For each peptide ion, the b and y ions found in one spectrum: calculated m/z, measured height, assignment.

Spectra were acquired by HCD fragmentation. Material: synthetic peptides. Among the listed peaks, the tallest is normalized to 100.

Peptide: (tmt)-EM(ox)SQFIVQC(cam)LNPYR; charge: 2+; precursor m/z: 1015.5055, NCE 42
175.119	67	y1
338.182	6	y2
359.213	100	b1
435.235	57	y3
506.248	10	b2
549.278	18	y4
593.280	5	b3
662.362	14	y5
721.339	18	b4
822.393	15	y6
868.407	20	b5
950.451	11	y7
981.491	10	b6
1049.520	17	y8
1080.560	5	b7
1162.604	9	y9
1309.672	10	y10
1437.731	9	y11
1524.763	6	y12

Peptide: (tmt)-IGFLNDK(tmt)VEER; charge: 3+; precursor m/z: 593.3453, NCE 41
175.119	100	y1
304.162	91	y2
343.254	33	b1
400.276	36	b2
433.204	8	y3
445.269	42	y5++
502.782	4	y6++
532.273	9	y4
547.344	57	b3
559.804	3	y7++
616.346	6	y8++
623.882	25	b7++
660.428	21	b4
673.416	9	b8++
689.880	4	y9++
718.391	21	y10++
737.937	10	b9++
774.471	8	b5
802.458	14	b10++
889.498	35	b6
1004.557	4	y6
1118.600	5	y7
1231.684	3	y8
1435.774	4	y10

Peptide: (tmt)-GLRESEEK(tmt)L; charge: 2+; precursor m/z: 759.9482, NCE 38
287.192	21	b1
400.276	16	b2
489.360	80	y2
515.772	13	b7++
556.377	31	b3
560.314	13	y7++
616.856	10	y8++
618.402	59	y3
685.419	29	b4
694.401	100	b8++
747.445	10	y4
772.451	11	b5
834.477	39	y5
901.494	51	b6
963.520	34	y6
1030.537	59	b7

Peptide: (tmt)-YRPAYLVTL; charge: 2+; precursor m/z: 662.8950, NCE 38
132.102	14	y1
233.150	56	y2
332.218	2	y3
359.216	7	b4++
393.234	2	b1
440.748	44	b5++
497.290	100	b6++
546.824	64	b7++
549.335	6	b2
597.348	27	b8++
608.365	4	y5
717.424	4	b4
880.488	21	b5
993.572	34	b6
1092.640	12	b7
1193.688	3	b8

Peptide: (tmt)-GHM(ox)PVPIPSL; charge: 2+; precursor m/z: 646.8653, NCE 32
219.134	9	y2
316.187	100	y3
384.207	94	b5++
424.251	9	b2
429.271	1	y4
432.734	11	b6++
489.276	17	b7++
526.324	6	y5
537.802	1	b8++
571.286	18	b3
581.318	2	b9++
668.339	2	b4
767.407	27	b5
864.460	1	b6
977.544	24	b7

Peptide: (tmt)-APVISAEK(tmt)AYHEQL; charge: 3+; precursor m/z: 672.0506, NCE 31
132.102	2	y1
260.160	8	y2
301.207	23	b1
389.203	6	y3
497.328	11	b3
526.262	26	y4
559.314	5	y7++
610.413	10	b4
623.835	2	y8++
627.895	32	b8++
659.354	2	y9++
663.413	67	b9++
689.325	6	y5
697.445	4	b5
702.870	3	y10++
744.945	100	b10++
759.412	1	y11++
760.362	5	y6
768.482	3	b6
813.474	38	b11++
857.472	8	y13++
877.996	27	b12++
897.524	3	b7